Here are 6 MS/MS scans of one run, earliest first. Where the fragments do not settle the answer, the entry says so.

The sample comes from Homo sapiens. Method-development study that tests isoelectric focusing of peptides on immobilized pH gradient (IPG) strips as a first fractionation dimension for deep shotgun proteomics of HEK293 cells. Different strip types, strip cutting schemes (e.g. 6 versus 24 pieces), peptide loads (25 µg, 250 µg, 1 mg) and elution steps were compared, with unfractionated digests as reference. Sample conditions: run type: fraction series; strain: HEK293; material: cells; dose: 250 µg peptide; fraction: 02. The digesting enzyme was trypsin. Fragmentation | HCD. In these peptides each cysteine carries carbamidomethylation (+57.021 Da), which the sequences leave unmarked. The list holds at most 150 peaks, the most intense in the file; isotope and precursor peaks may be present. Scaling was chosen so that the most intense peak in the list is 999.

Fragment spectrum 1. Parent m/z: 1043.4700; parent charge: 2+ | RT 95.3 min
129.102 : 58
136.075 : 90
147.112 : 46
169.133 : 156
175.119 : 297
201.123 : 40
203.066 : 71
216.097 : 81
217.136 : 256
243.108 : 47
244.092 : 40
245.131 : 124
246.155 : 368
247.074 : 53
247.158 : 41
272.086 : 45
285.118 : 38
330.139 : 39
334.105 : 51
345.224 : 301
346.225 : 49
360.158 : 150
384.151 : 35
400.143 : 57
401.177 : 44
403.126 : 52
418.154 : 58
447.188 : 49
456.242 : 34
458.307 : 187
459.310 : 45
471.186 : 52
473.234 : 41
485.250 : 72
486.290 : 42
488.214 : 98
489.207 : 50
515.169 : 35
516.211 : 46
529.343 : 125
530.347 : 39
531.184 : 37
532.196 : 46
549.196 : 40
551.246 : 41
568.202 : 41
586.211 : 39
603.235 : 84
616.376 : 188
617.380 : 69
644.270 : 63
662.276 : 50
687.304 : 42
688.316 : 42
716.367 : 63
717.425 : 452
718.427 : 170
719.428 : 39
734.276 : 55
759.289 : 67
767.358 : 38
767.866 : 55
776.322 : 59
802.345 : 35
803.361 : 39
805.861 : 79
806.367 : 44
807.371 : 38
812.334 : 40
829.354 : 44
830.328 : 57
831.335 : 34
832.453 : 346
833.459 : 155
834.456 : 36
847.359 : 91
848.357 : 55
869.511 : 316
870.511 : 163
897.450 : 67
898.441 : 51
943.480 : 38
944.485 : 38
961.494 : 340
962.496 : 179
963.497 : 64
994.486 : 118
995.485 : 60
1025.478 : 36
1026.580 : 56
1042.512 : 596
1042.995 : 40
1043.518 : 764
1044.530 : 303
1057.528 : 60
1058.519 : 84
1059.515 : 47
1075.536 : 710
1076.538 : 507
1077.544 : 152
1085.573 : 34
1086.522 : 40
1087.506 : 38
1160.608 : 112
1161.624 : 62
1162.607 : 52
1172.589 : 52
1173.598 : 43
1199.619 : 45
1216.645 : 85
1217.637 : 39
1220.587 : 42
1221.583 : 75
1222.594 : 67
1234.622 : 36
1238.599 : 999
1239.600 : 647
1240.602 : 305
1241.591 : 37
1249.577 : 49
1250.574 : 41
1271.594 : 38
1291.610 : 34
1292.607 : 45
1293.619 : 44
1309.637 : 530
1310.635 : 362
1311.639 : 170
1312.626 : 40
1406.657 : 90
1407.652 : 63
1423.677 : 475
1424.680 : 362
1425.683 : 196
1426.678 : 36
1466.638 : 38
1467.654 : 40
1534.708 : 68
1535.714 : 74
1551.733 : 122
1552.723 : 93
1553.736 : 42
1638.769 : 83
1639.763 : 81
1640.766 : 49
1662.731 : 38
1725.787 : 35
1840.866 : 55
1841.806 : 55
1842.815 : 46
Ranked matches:
  IMDSSQNAYNEDTSALVAR selected as M+1 | 0.90
Calculated monoisotopic mass: 2083.9480 Da
Interpreted peaks:
136.075	imm(Y)
175.119	y1
203.066	internal DS
216.097	internal SQ
217.136	a2
243.108	internal QN
244.092	internal NE
245.131	b2
246.155	y2
247.074	internal MD
247.158	y2 13C
330.139	internal SQN
334.105	internal MDS
345.224	y3
346.225	y3 13C
360.158	b3
401.177	internal SQNA
418.154	internal DSSQ
447.188	b4
458.307	y4
459.310	y4 13C
516.211	b5-H2O
529.343	y5
530.347	y5 13C
616.376	y6
617.380	y6 13C
644.270	b6-H2O
662.276	b6
717.425	y7
718.427	y7 13C
719.428	y7 13C2
759.289	b7-NH3
776.322	b7
829.354	b8-H2O
830.328	b8-NH3
831.335	b8-NH3 13C
832.453	y8
833.459	y8 13C
834.456	y8 13C2
847.359	b8
848.357	b8 13C
943.480	y9-H2O
944.485	y9-H2O 13C
961.494	y9
962.496	y9 13C
963.497	y9 13C2
1057.528	y10-H2O
1058.519	y10-NH3
1059.515	y10-NH3 13C
1075.536	y10
1076.538	y10 13C
1077.544	y10 13C2
1220.587	y11-H2O
1221.583	y11-NH3
1222.594	y11-NH3 13C
1238.599	y11
1239.600	y11 13C
1240.602	y11 13C2
1292.607	y12-NH3
1293.619	y12-NH3 13C
1309.637	y12
1310.635	y12 13C
1311.639	y12 13C2
1406.657	y13-NH3
1407.652	y13-NH3 13C
1423.677	y13
1424.680	y13 13C
1425.683	y13 13C2
1426.678	y13 13C3
1534.708	y14-NH3
1535.714	y14-NH3 13C
1551.733	y14
1552.723	y14 13C
1553.736	y14 13C2
1638.769	y15
1639.763	y15 13C
1640.766	y15 13C2
1725.787	y16

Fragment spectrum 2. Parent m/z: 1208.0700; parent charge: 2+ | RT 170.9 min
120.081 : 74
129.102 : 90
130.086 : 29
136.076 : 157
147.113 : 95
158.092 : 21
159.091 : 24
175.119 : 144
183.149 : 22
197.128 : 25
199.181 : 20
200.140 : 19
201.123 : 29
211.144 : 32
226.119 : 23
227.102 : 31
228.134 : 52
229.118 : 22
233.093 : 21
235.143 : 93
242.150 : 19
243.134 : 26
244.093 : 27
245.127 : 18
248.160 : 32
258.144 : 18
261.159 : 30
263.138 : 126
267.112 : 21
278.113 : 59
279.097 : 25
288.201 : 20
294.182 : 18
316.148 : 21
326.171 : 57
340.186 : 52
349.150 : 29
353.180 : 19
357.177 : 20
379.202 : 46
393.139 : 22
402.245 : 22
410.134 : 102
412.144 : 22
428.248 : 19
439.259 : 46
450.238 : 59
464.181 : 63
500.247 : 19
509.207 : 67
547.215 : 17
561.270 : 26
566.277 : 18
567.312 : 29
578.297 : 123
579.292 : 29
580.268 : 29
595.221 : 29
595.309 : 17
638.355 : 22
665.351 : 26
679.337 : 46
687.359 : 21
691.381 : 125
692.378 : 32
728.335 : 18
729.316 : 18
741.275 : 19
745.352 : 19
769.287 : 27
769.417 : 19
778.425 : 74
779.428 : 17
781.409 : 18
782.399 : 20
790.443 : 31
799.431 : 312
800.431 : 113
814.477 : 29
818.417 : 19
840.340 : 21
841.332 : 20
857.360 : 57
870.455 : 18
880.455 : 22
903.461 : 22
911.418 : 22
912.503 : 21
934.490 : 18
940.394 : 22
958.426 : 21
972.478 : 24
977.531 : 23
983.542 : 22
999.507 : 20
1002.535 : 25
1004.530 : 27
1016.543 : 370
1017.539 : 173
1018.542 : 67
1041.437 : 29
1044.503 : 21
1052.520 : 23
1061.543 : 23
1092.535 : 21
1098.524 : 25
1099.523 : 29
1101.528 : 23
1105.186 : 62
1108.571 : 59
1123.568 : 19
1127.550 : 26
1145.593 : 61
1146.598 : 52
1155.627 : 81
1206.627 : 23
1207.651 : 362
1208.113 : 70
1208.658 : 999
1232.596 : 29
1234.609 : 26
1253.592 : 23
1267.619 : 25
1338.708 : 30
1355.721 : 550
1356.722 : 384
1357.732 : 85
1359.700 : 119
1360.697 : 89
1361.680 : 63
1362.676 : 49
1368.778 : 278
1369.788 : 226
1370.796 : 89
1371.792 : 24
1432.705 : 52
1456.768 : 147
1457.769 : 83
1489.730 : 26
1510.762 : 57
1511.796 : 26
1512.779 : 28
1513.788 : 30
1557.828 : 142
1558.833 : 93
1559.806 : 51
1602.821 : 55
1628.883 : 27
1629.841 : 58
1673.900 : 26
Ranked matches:
  VYMDYNATTPLEPEVIQAMTK selected as M+1 | 0.80
  VYMDYN(+0.98)ATTPLEPEVIQAMTK | 0.10
Either deamidation, or the instrument picked a heavier isotope.
Interpreted peaks for the leading candidate:
129.102	y1-H2O
130.086	y1-NH3
136.076	imm(Y)
147.113	y1
183.149	internal PL-CO
201.123	internal EV-CO
211.144	internal PL
227.102	internal EP
229.118	internal EV
235.143	a2
242.150	internal IQ
243.134	internal LE
245.127	b2-H2O
248.160	y2
263.138	b2
278.113	internal YN
279.097	internal DY
326.171	internal PEV
340.186	internal PLE
349.150	internal YNA
379.202	y3
393.139	internal DYN
439.259	internal PEVI
450.238	y4
464.181	internal DYNA
509.207	b4
561.270	y5-NH3
567.312	internal PEVIQ
578.297	y5
638.355	internal PEVIQA
665.351	internal PLEPEV
691.381	y6
769.287	b6-NH3
790.443	y7
857.360	b7
940.394	b8-H2O
999.507	y9-NH3
1016.543	y9
1017.539	y9 13C
1018.542	y9 13C2
1041.437	b9-H2O
1145.593	y10
1146.598	y10 13C
1338.708	y12-NH3
1355.721	y12
1356.722	y12 13C
1357.732	y12 13C2
1456.768	y13
1457.769	y13 13C
1557.828	y14
1558.833	y14 13C

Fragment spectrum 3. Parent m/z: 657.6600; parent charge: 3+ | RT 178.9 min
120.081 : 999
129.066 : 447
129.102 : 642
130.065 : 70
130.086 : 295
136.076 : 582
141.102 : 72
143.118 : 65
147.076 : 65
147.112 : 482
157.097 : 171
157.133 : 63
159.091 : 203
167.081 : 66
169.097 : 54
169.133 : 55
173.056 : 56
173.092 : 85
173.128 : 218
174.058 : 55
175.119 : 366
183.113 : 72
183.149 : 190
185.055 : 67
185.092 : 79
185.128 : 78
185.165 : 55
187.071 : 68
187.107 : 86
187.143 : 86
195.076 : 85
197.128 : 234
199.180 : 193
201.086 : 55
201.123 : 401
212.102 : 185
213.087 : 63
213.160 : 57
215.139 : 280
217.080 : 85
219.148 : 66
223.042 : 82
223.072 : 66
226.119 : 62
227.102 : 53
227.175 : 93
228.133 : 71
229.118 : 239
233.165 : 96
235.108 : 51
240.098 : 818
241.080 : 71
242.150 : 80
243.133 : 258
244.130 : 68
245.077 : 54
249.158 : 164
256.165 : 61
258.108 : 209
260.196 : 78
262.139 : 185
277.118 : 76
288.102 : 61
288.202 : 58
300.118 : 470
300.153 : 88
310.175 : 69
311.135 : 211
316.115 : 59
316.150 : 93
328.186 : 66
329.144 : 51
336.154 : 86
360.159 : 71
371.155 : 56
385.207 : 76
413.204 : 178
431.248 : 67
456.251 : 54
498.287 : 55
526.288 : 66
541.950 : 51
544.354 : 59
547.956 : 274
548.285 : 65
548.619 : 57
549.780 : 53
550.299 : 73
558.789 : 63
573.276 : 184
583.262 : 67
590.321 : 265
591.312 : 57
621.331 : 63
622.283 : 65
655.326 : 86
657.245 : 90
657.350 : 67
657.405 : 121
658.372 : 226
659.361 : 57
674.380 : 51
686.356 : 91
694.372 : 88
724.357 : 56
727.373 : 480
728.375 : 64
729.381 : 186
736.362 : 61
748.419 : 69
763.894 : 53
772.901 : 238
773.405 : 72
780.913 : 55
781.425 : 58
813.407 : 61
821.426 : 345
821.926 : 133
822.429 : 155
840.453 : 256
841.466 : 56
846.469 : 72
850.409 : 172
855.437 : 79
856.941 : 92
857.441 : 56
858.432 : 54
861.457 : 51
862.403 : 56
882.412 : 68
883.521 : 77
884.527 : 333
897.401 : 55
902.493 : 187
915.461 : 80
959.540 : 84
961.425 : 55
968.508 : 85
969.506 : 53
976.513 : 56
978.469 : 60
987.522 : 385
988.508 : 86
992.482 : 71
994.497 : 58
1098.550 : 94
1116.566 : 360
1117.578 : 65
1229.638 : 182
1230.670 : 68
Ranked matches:
  EQAPSDLLEFLHSQIDK selected as M+1 | 0.90
Calculated monoisotopic mass: 1968.9793 Da
Interpreted peaks:
120.081	imm(F)
129.102	y1-H2O
130.086	y1-NH3
147.112	y1
240.098	b2-H2O
241.080	b2-NH3
244.130	y2-H2O
258.108	b2
262.139	y2
300.118	internal PSD
311.135	b3-H2O
316.150	internal SDL
329.144	b3
371.155	internal APSD
413.204	internal PSDL
526.288	internal PSDLL
547.956	y14³⁺
548.285	y14³⁺ 13C
548.619	y14³⁺ 13C2
549.780	y9-H2O²⁺
558.789	y9²⁺
590.321	y5
655.326	internal PSDLLE
727.373	y6
728.375	y6 13C
729.381	y12²⁺
763.894	y13-H2O²⁺
772.901	y13²⁺
773.405	y13²⁺ 13C
821.426	y14²⁺
821.926	y14²⁺ 13C
822.429	y14²⁺ 13C2
840.453	y7
856.941	y15²⁺
857.441	y15²⁺ 13C
987.522	y8
1098.550	y9-H2O
1116.566	y9
1117.578	y9 13C
1229.638	y10

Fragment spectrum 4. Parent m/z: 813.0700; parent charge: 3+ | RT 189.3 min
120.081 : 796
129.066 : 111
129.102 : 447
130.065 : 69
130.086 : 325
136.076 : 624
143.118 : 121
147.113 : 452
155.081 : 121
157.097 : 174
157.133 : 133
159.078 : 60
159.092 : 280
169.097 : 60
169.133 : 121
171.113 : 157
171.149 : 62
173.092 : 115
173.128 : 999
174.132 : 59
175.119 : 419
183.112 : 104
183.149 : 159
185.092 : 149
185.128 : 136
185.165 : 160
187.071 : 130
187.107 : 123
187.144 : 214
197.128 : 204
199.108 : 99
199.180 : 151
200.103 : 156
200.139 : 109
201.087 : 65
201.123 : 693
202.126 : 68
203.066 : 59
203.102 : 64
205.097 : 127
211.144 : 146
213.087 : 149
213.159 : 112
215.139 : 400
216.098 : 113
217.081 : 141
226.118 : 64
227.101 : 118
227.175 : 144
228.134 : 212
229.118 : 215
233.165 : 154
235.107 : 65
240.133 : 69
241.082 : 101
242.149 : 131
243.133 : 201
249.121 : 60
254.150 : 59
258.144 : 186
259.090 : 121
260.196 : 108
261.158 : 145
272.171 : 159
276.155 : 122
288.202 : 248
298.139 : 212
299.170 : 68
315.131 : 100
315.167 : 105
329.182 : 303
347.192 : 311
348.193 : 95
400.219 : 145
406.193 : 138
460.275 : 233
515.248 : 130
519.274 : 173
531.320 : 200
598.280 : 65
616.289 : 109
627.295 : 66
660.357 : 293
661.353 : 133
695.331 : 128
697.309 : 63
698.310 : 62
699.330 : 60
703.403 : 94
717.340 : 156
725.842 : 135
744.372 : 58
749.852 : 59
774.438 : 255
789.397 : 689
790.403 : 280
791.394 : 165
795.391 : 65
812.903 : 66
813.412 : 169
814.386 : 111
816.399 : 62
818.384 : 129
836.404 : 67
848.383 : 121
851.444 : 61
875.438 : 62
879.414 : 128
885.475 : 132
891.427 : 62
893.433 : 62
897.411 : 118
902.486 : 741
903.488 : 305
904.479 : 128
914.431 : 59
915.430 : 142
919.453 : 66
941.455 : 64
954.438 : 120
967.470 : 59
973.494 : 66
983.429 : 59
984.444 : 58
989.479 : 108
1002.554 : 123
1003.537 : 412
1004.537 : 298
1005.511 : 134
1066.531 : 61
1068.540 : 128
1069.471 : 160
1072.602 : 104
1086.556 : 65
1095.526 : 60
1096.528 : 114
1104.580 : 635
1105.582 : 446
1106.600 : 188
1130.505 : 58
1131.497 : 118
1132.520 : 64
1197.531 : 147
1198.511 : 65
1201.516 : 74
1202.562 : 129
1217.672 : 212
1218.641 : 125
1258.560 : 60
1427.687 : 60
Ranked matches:
  SLQADTTNTDTALTTLEEALAEK selected as M+1 | 0.90
Calculated monoisotopic mass: 2435.1915 Da
Interpreted peaks:
129.102	y1-H2O
130.086	y1-NH3
147.113	y1
173.128	a2
174.132	a2 13C
183.112	b2-H2O
201.123	b2
202.126	b2 13C
258.144	y2-H2O
276.155	y2
315.131	internal QAD
329.182	b3
347.192	y3
348.193	y3 13C
400.219	b4
460.275	y4
515.248	b5
531.320	y5
598.280	b6-H2O
616.289	b6
660.357	y6
699.330	b7-H2O
717.340	b7
744.372	y14-NH3²⁺
789.397	y7
790.403	y7 13C
902.486	y8
903.488	y8 13C
914.431	b9-H2O
915.430	b9-H2O 13C
1003.537	y9
1004.537	y9 13C
1086.556	y10-H2O
1104.580	y10
1105.582	y10 13C
1130.505	b11-H2O
1201.516	b12-H2O
1217.672	y11

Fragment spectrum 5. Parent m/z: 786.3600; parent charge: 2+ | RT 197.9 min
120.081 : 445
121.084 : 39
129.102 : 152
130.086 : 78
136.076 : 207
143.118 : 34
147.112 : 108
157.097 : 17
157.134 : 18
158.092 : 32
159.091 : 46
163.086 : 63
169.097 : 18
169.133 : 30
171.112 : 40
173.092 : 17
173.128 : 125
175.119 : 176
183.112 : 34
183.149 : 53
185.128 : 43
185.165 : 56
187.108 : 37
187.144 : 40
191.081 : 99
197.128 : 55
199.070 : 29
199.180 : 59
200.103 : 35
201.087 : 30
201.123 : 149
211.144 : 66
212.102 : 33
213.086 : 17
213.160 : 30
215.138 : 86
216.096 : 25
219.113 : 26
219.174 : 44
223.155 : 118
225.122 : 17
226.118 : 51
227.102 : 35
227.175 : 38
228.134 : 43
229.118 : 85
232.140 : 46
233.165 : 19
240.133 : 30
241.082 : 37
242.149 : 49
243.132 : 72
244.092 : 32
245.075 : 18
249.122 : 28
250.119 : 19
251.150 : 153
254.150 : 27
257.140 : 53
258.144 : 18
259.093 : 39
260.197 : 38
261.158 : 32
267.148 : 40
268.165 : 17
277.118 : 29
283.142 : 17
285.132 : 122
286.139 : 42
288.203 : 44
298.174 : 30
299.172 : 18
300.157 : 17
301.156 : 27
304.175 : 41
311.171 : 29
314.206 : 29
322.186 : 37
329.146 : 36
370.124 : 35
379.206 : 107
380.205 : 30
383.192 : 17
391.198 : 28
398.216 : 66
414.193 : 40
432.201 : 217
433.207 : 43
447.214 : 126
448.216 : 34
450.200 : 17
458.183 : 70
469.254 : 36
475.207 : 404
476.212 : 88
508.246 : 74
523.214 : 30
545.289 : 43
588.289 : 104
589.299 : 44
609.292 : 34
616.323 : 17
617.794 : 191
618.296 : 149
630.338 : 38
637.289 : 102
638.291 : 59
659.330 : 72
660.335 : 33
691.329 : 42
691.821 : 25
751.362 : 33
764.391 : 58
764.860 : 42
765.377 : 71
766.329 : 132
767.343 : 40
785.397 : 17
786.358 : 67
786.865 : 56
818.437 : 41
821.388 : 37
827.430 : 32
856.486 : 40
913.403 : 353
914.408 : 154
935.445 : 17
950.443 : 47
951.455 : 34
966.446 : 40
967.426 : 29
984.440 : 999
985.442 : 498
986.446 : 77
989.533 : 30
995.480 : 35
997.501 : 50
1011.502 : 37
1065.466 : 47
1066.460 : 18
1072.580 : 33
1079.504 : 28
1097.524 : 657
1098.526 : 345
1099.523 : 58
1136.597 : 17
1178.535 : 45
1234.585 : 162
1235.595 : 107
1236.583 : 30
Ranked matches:
  (+43.01)-FFHLAFEEEFGR | 0.99
Calculated monoisotopic mass: 1570.7205 Da
Interpreted peaks:
120.081	imm(F)
121.084	imm(F) 13C
157.134	internal LA-CO
158.092	y1-NH3
163.086	a1
175.119	y1
185.128	internal LA
191.081	b1
219.113	internal AF
223.155	internal HL-CO
232.140	y2
241.082	internal EE-H2O
249.122	internal FE-CO
251.150	internal HL
257.140	internal FH-CO
258.144	internal FH-CO 13C
259.093	internal EE
277.118	internal FE
285.132	internal FH
286.139	internal FH 13C
322.186	internal HLA
379.206	y3
398.216	internal FHL
447.214	a3
448.216	a3 13C
469.254	internal FHLA
475.207	b3
476.212	b3 13C
508.246	y4
588.289	b4
617.794	y10²⁺
618.296	y10²⁺ 13C
637.289	y5
638.291	y5 13C
659.330	b5
660.335	b5 13C
691.329	y11²⁺
766.329	y6
913.403	y7
914.408	y7 13C
935.445	b7
984.440	y8
985.442	y8 13C
986.446	y8 13C2
1079.504	y9-H2O
1097.524	y9
1098.526	y9 13C
1099.523	y9 13C2
1234.585	y10
1235.595	y10 13C

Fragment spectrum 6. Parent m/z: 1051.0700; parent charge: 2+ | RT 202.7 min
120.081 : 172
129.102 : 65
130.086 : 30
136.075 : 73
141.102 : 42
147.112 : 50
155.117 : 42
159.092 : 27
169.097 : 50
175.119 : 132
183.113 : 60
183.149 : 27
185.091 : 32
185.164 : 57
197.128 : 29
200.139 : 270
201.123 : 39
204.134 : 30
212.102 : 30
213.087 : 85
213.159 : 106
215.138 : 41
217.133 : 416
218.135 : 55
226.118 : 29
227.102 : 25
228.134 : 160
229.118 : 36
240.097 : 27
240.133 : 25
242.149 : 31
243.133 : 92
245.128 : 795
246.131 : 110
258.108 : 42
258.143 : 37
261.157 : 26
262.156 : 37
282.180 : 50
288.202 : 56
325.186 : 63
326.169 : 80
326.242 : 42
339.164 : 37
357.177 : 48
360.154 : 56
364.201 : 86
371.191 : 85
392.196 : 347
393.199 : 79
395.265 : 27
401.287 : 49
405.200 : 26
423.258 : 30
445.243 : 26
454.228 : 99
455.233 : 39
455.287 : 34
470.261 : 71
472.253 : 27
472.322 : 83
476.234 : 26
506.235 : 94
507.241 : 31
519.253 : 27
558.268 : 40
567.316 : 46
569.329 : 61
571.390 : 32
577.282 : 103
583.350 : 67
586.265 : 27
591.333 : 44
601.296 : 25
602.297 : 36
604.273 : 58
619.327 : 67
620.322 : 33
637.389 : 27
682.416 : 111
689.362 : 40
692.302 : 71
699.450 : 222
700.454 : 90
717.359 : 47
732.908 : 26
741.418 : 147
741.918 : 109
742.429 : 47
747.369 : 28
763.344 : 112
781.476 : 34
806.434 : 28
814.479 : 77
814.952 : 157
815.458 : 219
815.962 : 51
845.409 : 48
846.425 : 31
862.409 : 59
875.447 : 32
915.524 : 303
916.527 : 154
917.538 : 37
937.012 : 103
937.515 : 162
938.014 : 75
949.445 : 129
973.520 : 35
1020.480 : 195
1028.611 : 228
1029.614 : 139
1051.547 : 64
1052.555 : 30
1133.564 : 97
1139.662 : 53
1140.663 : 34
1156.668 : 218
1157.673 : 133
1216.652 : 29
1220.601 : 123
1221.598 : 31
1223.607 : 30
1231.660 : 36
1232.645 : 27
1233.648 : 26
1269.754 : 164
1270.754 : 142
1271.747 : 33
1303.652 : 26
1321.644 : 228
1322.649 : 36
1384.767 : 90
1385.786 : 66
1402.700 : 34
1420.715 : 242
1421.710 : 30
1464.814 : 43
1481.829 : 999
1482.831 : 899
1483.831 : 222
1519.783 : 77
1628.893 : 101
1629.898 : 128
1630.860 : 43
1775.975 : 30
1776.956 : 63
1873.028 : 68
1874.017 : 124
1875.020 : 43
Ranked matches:
  NIPFFPDLQITDQVALLR selected as M+1 | 0.85
  something unlisted | 0.15
Calculated monoisotopic mass: 2099.1415 Da
Interpreted peaks:
120.081	imm(F)
175.119	y1
200.139	a2
228.134	b2
288.202	y2
325.186	b3
326.169	internal PDL
357.177	internal DLQ
360.154	internal FPD
392.196	internal PFF
393.199	internal PFF 13C
401.287	y3
454.228	internal PDLQ
455.233	internal PDLQ 13C
470.261	internal DLQI
472.253	b4
472.322	y4
567.316	internal PDLQI
571.390	y5
602.297	b5-NH3
604.273	internal PFFPD
619.327	b5
682.416	y6-NH3
699.450	y6
700.454	y6 13C
717.359	internal PFFPDL
732.908	y13-NH3²⁺
741.418	y13²⁺
741.918	y13²⁺ 13C
806.434	y14-NH3²⁺
814.479	y7
814.952	y14²⁺
815.458	y14²⁺ 13C
815.962	y14²⁺ 13C2
915.524	y8
916.527	y8 13C
917.538	y8 13C2
937.012	y16²⁺
937.515	y16²⁺ 13C
938.014	y16²⁺ 13C2
1028.611	y9
1029.614	y9 13C
1156.668	y10
1157.673	y10 13C
1269.754	y11
1270.754	y11 13C
1271.747	y11 13C2
1384.767	y12
1464.814	y13-NH3
1481.829	y13
1482.831	y13 13C
1483.831	y13 13C2
1628.893	y14
1629.898	y14 13C
1775.975	y15
1873.028	y16
1874.017	y16 13C
1875.020	y16 13C2